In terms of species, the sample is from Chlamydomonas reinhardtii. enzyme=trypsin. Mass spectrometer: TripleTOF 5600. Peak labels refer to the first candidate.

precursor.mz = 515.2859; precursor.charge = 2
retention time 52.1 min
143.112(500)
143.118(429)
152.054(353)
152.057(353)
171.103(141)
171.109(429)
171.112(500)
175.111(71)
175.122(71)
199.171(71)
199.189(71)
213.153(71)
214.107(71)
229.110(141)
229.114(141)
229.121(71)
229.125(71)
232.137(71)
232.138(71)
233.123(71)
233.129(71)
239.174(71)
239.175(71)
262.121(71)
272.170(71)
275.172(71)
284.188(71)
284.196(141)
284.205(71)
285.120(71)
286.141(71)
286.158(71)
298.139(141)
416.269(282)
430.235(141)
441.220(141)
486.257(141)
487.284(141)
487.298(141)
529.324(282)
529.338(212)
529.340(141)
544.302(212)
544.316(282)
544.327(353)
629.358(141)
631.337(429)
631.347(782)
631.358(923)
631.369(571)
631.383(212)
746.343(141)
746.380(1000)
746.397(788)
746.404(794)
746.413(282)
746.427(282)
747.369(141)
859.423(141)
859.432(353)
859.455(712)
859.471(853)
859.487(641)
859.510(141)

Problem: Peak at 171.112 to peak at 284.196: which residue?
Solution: The residue mass of leucine or isoleucine (L/I) is 113.084, which matches the gap of 113.084.

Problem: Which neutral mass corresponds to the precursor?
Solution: Result 1028.557 Da; calc: (m/z − 1.00728) × 2.

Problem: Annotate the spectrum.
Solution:
* 175.122 = y1
* 232.138 = y2
* 416.269 = y4
* 487.298 = y5
* 544.316 = y6
* 631.347 = y7
* 746.380 = y8
* 859.471 = y9
* 430.235 = y9^2
* 171.112 = b2
* 284.196 = b3
* 486.257 = b5
* 143.118 = a2

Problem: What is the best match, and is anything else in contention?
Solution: AVIDSGALAGR [0.99]

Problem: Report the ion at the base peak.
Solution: m/z 746.380 corresponds to y8, i.e. the last 8 residues (DSGALAGR), charge 1+.

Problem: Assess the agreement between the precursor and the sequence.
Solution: Calculated m/z: 515.2880; error: -4.1 ppm.

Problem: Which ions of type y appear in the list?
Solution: y1, y2, y4, y5, y6, y7, y8 and y9.